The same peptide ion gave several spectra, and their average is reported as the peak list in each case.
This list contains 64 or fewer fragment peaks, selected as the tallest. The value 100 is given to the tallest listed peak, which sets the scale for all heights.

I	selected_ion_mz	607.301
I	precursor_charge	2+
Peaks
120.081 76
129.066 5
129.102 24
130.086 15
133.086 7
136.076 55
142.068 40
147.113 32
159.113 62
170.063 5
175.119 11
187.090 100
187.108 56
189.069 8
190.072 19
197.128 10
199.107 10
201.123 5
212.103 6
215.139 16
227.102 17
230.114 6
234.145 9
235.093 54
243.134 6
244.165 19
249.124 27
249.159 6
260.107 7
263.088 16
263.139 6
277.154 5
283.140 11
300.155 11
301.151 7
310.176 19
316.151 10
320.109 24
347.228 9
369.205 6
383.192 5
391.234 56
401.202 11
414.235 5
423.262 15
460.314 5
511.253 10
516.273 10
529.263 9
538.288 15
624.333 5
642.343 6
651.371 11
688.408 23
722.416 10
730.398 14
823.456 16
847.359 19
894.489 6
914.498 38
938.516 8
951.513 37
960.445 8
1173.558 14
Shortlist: {"MMGATALDLYK": "near certain"}
Modified residues: none; Monoisotopic mass: 1212.5883 Da; Share of listed intensity explained: 32%; Backbone bonds with an ion: 8 of 10; Protein's organism: Escherichia coli
Peak assignments:
Y immonium	136.076
a2	235.093
y9	951.513
y1	147.113
y1-H2O	129.102
b3	320.109
y2	310.176
y7	823.456
b2	263.088
y3	423.262
y1-NH3	130.086
y4	538.288
int(ALD)	300.155
int(TALD)	401.202
y5	651.371
int(MGA)	260.107
int(GATA)	301.151
int(GAT)	230.114
int(GAT-H2O)	212.103
y8	894.489

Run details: Sample: Escherichia coli. Fragmented using HCD.